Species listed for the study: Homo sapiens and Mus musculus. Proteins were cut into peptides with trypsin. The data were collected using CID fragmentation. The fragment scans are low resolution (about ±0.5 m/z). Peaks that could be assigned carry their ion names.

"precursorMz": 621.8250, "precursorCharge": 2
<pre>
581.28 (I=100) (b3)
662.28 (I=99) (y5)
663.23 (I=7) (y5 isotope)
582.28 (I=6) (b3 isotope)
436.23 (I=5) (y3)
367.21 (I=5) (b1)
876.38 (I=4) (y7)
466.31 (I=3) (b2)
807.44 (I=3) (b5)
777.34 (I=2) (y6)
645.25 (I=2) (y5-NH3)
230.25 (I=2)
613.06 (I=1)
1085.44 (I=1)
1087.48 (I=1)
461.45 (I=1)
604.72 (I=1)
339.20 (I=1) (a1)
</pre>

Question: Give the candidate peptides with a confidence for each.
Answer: [+229.1629]-HVDPENFR
Confidence: very strong

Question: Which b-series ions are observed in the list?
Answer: b1, b2, b3 and b5.

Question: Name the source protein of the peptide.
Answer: Hemoglobin subunit delta (HBD, P02042, Homo sapiens), residues 98 to 105; the same sequence is also encoded elsewhere (other genes: 8).